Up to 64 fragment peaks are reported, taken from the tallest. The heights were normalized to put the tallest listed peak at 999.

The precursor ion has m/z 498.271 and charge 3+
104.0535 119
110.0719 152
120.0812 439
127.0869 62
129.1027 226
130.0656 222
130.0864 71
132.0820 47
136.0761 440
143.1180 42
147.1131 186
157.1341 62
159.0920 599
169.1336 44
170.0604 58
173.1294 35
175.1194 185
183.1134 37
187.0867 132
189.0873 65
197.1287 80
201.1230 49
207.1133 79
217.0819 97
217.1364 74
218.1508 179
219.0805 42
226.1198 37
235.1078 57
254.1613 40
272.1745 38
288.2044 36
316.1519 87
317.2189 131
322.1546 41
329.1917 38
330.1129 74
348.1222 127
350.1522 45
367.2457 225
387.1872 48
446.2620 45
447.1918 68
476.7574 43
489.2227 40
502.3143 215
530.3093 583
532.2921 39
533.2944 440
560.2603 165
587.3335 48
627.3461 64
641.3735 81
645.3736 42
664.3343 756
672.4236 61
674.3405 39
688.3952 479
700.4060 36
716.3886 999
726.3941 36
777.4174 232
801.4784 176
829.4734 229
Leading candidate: RPIYWIMSEVAK
Probability correct: 0.99
Modifications: none | Molecular formula: C70H109N17O17S | Calculated mass: 1491.7908 Da | Share of listed intensity explained: 75% | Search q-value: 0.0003 | Protein match: Dimethyl sulfoxide reductase subunit A (HWQ14_17330, A0A7H8UII7) | Position in protein: 558-569 | Taxon: Enterobacter cloacae | Observed mass: 1491.791 Da | Order not fixed by the main ion series: R1-P2
Explained peaks: 147.1131 = y1 | 218.1508 = y2 | 317.2189 = y3 | 446.2620 = y4 | 533.2944 = y5 | 664.3343 = y6 | 777.4174 = y7 | 254.1613 = b2 | 367.2457 = b3 | 530.3093 = b4 | 716.3886 = b5 | 829.4734 = b6 | 129.1027 = y1-H2O | 130.0864 = y1-NH3 | 201.1230 = y2-NH3 | 175.1194 = b3-H2O++ | 502.3143 = a4 | 688.3952 = a5 | 801.4784 = a6 | 189.0873 = int(SE-CO) | 217.0819 = int(SE) | 219.0805 = int(MS) | 316.1519 = int(SEV) | 322.1546 = int(YW-CO) | 330.1129 = int(MSE-H2O) | 348.1222 = int(MSE) | 350.1522 = int(YW) | 387.1872 = int(SEVA) | 447.1918 = int(MSEV) | 104.0535 = immonium M | 136.0761 = immonium Y | 159.0920 = immonium W

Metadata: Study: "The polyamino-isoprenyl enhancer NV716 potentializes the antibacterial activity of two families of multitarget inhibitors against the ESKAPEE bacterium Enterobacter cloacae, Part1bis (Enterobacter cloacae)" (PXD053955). This sample is of Enterobacter cloacae origin. Recorded for this sample: strain: ATCC 23355; material: cell lysate; extract: streptavidin enrichment of click-labelled proteins. The proteins were cleaved with trypsin. The mass spectrometer used for acquisition was Q Exactive Plus. Processing: isotope clusters collapsed and converted to charge 1; other peaks left as measured.